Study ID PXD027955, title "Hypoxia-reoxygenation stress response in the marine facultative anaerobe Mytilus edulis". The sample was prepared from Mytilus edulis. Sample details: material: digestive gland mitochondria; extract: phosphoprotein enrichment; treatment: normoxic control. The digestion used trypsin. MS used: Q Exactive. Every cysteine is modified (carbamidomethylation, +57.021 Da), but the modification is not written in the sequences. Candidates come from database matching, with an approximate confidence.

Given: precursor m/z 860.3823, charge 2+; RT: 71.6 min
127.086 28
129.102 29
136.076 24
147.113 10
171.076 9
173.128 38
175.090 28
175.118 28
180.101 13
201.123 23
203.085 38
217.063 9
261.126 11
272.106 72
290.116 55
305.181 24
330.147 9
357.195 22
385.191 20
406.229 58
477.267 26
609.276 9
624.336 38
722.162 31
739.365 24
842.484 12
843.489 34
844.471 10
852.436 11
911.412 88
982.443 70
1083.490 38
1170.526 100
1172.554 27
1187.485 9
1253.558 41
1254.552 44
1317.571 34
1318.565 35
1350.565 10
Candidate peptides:
  AMSIM(ox)STAGDDFATSAK - 99%
Theoretical neutral mass: 1718.7491 Da
Mass error: +0.5 ppm
Bond coverage: 13 of 16
Neutral mass: 1718.750 Da
Order not fixed by the main ion series: A1-M2, G9-D10, S15-A16
Matched peaks: 1170.526 y12+, 911.412 y9+, 272.106 b3-H2O+, 982.443 y10+, 406.229 y4+, 290.116 b3+, 1254.552 y13-CH4SO+ isotope, 1253.558 y13-CH4SO+, 1083.490 y11+, 203.085 b2+, 624.336 y6+, 1318.565 y13+ isotope, 1317.571 y13+, 129.102 y1-H2O+, 175.090 a2+, 477.267 y5+, 739.365 y7+, 305.181 y3+, 201.123 y2-NH3+, 385.191 b4-H2O+, 261.126 IM(ox) internal, 147.113 y1+